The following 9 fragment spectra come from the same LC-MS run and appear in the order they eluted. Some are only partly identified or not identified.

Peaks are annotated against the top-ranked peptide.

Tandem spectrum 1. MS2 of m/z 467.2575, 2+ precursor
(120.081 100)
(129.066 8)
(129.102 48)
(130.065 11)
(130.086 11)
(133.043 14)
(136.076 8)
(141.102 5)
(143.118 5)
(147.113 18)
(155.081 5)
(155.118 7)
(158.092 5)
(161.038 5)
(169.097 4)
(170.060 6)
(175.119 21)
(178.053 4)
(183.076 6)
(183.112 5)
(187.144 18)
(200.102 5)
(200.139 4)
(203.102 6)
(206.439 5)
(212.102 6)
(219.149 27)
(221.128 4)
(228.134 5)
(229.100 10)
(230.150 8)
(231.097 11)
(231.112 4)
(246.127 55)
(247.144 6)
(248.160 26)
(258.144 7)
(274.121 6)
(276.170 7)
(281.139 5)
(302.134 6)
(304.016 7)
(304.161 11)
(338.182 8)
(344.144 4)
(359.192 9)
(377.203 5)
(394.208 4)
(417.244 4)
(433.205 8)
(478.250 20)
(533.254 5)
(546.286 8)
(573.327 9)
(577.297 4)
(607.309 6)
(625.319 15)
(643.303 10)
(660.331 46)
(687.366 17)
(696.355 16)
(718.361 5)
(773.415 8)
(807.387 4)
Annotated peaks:
147.113 y1
573.327 y5
687.366 y6
247.144 b2
129.102 y1-H2O
130.086 y1-NH3
258.144 y2-H2O
219.149 a2
120.081 Imm-F
Shortlist: {"FVNPTVEK": "55%"}
Measured neutral mass: 932.500 Da

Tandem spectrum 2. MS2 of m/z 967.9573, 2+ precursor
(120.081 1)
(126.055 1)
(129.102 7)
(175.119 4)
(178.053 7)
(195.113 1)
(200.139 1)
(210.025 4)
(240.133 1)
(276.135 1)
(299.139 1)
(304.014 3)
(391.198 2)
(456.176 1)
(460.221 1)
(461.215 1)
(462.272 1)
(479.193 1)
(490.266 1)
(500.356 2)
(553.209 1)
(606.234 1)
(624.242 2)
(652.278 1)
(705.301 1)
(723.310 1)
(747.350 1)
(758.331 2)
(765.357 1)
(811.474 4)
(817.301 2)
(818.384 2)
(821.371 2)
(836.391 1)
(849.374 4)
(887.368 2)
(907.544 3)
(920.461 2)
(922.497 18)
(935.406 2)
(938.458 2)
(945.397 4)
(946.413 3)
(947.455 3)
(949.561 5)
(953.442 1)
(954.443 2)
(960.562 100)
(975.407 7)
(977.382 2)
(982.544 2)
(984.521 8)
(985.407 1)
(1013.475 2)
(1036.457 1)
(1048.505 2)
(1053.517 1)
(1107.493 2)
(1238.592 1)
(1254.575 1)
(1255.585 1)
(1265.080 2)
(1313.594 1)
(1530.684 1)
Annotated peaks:
175.119 y1
985.407 y7
1254.575 y10
1530.684 y12
821.371 y13-NH3++
120.081 Imm-F
1255.585 y10 isotope
Shortlist: {"FKQFEGLVDDC[Carbamidomethyl]EYKR with an M+1 precursor": "35%", "FKQ[Deamidated]FEGLVDDC[Carbamidomethyl]EYKR": "10%"}
Deamidation and a 13C precursor both add about 1 Da.
Measured neutral mass: 1933.900 Da (M+1 peak)

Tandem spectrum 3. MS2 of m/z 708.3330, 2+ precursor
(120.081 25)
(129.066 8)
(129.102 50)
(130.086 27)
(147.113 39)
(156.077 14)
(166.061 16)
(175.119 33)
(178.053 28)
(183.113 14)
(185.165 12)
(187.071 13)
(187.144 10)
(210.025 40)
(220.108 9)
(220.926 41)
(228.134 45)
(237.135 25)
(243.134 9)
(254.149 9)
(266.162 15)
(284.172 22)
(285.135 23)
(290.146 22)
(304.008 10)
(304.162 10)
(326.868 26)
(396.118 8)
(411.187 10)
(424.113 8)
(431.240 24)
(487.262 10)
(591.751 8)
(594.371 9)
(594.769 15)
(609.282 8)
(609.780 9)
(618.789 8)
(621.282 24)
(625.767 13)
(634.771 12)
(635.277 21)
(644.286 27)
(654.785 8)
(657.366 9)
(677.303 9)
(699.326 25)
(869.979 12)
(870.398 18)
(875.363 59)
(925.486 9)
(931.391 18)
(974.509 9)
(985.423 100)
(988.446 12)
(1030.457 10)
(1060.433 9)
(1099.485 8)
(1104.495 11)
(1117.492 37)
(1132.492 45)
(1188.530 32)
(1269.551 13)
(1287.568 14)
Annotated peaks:
147.113 y1
284.172 y2
431.240 y3
931.391 y7
1030.457 y8
1117.492 y9
1188.530 y10
594.769 y10++
129.066 b2
228.134 b3
985.423 b10
1132.492 b11
1269.551 b12
635.277 b12++
129.102 y1-H2O
130.086 y1-NH3
266.162 y2-H2O
1099.485 y9-H2O
1104.495 a11
699.326 p-H2O++
285.135 internal-FH
120.081 Imm-F
Shortlist: {"GAVASVTFDDFHK plus a sodium ion in place of a proton (+21.982 Da), site not determined": "90%"}
Measured neutral mass: 1414.651 Da

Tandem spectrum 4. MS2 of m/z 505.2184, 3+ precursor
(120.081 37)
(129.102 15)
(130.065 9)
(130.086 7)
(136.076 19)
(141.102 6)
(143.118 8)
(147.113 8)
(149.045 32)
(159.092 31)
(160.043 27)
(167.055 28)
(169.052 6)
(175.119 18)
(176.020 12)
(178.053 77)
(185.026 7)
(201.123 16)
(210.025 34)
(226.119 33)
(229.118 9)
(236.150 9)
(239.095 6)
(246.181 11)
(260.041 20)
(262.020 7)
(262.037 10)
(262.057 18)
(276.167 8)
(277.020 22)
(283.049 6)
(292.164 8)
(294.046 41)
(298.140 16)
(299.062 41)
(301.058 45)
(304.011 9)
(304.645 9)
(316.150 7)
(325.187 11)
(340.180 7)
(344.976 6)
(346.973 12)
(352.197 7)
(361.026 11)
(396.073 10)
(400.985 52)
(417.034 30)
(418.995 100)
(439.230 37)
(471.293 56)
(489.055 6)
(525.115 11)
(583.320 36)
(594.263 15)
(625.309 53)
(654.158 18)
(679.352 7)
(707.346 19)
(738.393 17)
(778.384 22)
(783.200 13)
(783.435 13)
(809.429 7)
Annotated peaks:
147.113 y1
246.181 y2
471.293 y4
236.150 y4++
396.073 b3
525.115 b4
654.158 b5
783.200 b6
129.102 y1-H2O
130.086 y1-NH3
120.081 Imm-F
Shortlist: {"VNEEEEFIPQVK and an iron(III) ion in place of three protons (+52.911 Da), position not fixed by the fragments": "40%"}
Measured neutral mass: 1512.633 Da

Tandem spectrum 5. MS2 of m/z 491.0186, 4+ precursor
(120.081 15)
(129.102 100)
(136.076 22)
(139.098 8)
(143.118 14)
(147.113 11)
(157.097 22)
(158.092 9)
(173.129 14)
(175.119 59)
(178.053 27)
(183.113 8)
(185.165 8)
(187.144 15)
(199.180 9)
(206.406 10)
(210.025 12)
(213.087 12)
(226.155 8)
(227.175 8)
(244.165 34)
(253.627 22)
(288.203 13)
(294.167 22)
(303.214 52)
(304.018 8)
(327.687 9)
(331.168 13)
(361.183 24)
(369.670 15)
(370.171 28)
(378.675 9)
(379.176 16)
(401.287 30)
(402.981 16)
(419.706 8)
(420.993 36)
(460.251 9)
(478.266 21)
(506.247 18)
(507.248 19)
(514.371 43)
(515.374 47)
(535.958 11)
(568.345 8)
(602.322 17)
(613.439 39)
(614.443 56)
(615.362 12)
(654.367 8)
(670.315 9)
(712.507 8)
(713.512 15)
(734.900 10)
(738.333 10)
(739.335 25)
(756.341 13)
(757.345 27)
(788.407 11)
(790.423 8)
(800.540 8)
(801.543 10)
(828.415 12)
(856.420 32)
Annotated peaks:
175.119 y1
303.214 y2
654.367 y5
327.687 y5++
856.420 y7
734.900 y13++
535.958 y14+++
602.322 y17+++
157.097 b2
158.092 y1-NH3
129.102 a2
Shortlist: {"GVAGAHGLLCLLSDHVDKR": "70%"}
Measured neutral mass: 1960.045 Da

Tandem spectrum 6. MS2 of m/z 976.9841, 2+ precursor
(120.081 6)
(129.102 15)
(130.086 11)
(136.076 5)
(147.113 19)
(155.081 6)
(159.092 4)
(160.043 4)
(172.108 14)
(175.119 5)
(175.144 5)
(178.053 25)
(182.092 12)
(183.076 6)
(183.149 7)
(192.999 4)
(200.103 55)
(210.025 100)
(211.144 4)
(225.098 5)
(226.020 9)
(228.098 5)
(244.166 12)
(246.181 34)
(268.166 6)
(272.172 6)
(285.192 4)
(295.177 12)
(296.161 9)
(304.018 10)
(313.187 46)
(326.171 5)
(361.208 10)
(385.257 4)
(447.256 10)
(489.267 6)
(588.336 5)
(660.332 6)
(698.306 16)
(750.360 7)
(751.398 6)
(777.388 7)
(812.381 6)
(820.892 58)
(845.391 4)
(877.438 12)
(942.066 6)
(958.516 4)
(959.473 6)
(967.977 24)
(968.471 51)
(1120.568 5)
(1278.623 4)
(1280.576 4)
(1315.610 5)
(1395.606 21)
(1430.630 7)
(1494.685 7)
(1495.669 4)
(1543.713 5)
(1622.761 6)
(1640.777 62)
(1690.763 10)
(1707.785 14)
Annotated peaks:
147.113 y1
246.181 y2
361.208 y3
489.267 y4
588.336 y5
751.398 y6
1315.610 y11
1430.630 y12
1543.713 y13
1640.777 y14
820.892 y14++
877.438 y15++
200.103 b2
313.187 b3
1707.785 b15
129.102 y1-H2O
130.086 y1-NH3
1622.761 y14-H2O
812.381 y14-NH3++
182.092 b2-H2O
183.076 b2-NH3
295.177 b3-H2O
296.161 b3-NH3
750.360 b7-NH3
1690.763 b15-NH3
172.108 a2
285.192 a3
967.977 p-H2O++
968.471 p-NH3++
183.149 internal-IP-CO
211.144 internal-IP
326.171 internal-PLD
136.076 Imm-Y
Shortlist: {"QAIPLDENEGIYVQDVK plus a sodium ion in place of a proton (+21.982 Da), site not determined": "90%"}
Measured neutral mass: 1951.954 Da

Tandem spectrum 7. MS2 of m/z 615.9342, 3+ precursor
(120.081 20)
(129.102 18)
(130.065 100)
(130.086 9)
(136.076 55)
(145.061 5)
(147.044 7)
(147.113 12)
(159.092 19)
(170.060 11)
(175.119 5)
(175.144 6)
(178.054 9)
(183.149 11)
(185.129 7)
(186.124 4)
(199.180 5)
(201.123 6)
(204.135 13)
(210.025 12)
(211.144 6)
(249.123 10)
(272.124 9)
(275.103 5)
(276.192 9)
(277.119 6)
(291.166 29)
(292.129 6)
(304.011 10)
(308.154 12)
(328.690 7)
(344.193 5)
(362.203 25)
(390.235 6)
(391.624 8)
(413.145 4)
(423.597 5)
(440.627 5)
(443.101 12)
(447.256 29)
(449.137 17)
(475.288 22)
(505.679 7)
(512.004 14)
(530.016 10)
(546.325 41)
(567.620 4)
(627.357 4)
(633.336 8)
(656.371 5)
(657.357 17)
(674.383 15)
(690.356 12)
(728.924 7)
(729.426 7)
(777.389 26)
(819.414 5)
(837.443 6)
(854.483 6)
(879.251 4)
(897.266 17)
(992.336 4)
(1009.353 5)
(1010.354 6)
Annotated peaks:
147.113 y1
204.135 y2
291.166 y3
362.203 y4
475.288 y5
546.325 y6
674.383 y7
837.443 y8
272.124 b3
1009.353 b9
129.102 y1-H2O
130.086 y1-NH3
186.124 y2-H2O
344.193 y4-H2O
656.371 y7-H2O
657.357 y7-NH3
328.690 y7-H2O++
145.061 a2
136.076 Imm-Y
1010.354 b9 isotope
Shortlist: {"GDVVNQDDLYQALASGK with an iron(III) ion in place of three protons (+52.911 Da); the site is not settled": "90%"}
Measured neutral mass: 1844.781 Da

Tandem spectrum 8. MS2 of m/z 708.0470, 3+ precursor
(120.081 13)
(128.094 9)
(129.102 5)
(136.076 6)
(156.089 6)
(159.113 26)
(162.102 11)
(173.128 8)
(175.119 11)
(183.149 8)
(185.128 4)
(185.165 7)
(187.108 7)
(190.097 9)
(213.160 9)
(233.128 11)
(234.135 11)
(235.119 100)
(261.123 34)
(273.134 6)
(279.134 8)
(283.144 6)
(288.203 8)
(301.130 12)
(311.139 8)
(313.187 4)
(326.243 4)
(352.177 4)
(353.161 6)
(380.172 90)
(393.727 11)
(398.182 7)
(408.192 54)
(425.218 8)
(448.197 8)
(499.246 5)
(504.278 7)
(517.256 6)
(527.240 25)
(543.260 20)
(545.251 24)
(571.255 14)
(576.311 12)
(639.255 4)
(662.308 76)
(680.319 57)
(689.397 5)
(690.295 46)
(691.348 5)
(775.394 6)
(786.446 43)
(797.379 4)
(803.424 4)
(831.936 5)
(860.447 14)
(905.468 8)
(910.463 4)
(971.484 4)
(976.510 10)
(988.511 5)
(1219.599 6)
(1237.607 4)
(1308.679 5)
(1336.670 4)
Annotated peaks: -
Shortlist: unidentified
Measured neutral mass: 2121.119 Da

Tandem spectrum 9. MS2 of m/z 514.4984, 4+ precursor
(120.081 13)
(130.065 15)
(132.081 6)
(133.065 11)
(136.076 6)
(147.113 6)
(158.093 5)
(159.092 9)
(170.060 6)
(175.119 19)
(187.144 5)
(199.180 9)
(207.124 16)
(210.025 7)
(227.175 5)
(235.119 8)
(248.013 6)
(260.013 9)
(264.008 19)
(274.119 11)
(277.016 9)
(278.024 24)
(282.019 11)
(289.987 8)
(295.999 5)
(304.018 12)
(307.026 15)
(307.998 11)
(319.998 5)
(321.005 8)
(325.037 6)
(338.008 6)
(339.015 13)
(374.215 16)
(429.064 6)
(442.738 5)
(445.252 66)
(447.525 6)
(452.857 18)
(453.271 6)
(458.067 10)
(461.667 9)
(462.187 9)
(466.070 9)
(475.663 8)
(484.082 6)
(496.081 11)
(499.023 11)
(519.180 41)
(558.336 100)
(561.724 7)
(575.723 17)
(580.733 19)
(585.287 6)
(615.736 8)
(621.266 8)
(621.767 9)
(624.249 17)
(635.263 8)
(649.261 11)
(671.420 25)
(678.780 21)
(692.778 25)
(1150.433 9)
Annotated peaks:
175.119 y1
374.215 y3
445.252 y4
558.336 y5
671.420 y6
453.271 y8++
585.287 y15+++
692.778 b11++
158.093 y1-NH3
274.119 a2
159.092 Imm-W
Shortlist: {"DWPELQDDIPHILAQAR plus a potassium ion in place of a proton (+37.956 Da), site not determined": "40%"}
Measured neutral mass: 2053.964 Da

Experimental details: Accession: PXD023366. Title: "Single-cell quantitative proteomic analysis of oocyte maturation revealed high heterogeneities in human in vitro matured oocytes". The sample derives from Homo sapiens. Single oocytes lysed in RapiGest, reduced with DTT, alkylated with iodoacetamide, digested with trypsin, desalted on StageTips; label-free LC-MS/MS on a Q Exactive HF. Recorded for this sample: material: oocyte (single cell); time: germinal vesicle stage; treatment: none (immature). The enzyme used for digestion was trypsin. The measurements used Q Exactive HF as the mass spectrometer and HCD for fragmentation.